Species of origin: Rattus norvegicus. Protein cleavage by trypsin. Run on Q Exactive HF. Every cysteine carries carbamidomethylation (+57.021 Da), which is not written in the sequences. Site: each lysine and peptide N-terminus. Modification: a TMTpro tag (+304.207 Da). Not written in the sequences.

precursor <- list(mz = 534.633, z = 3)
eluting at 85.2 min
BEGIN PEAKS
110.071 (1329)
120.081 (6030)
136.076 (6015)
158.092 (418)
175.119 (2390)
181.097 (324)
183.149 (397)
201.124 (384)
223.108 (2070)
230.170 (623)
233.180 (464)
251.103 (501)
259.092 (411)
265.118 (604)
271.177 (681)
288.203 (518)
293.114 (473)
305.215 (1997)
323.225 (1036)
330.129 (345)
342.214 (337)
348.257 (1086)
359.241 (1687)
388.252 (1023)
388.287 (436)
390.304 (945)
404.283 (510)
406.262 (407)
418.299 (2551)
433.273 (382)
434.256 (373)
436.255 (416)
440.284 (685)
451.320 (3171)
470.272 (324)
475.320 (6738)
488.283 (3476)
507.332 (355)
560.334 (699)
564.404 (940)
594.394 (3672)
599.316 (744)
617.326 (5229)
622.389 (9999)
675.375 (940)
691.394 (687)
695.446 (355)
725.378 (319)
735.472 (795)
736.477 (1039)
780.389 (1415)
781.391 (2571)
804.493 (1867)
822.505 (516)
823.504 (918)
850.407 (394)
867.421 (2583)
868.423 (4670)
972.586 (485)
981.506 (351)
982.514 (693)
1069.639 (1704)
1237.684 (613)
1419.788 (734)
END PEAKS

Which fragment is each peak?
622.389 = b3, 475.320 = b2, 120.081 = imm(F), 136.076 = imm(Y), 617.326 = y5, 594.394 = a3, 488.283 = y4, 867.421 = y7, 418.299 = b1, 175.119 = y1, 223.108 = SY-CO internal, 305.215 = whole tag, 804.493 = b5-H2O, 359.241 = y3, 780.389 = y6, 390.304 = a1, 735.472 = b4, 599.316 = y5-H2O, 271.177 = y2-NH3, 265.118 = YE-CO internal, 288.203 = y2, 822.505 = b5, 251.103 = SY internal, 293.114 = YE internal, 158.092 = y1-NH3, 259.092 = EE internal, 201.124 = LS internal, 330.129 = EEA internal, 342.214 = y3-NH3, 470.272 = y4-H2O

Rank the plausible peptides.
  IGFLSYEEALR 0.99

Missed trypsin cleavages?
None present.

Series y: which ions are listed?
y1, y2, y3, y4, y5, y6 and y7.

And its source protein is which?
Ubiquitin carboxyl-terminal hydrolase 32 (Usp32, A0A8I6A5X2), residues 8 to 18.